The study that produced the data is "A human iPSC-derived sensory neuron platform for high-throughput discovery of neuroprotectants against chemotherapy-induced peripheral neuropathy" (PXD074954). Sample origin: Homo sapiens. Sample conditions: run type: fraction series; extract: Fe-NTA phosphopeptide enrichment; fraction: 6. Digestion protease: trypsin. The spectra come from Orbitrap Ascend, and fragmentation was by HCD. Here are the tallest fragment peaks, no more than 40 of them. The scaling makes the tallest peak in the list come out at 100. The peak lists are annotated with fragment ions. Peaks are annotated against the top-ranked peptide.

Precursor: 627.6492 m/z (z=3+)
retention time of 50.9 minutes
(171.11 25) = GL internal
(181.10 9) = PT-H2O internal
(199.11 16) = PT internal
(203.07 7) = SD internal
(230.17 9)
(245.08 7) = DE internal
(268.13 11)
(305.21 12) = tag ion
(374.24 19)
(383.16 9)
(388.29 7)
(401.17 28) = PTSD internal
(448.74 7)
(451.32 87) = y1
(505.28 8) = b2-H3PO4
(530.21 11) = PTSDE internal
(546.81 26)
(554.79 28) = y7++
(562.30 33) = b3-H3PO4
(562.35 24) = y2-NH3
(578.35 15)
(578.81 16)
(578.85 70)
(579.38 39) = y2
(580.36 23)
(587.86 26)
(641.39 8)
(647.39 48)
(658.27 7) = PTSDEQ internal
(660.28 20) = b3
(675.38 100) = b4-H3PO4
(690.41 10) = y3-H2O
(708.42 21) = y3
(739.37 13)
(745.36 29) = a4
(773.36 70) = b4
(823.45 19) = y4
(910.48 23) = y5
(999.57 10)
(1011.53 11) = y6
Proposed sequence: (tmtpro)-S(ph)MGLPTSDEQK(tmtpro)
Conf.: 99%
Modifications: a TMTpro tag on the N-terminus, phosphorylation on S1 and a TMTpro tag on K11 | Precursor error: +0.5 ppm | Matched intensity: 67% | Bonds covered: 8 of 10 | Source protein: Nuclear migration protein nudC (NUDC, Q9Y266) | Protein's organism: Homo sapiens | Neutral mass: 1879.926 Da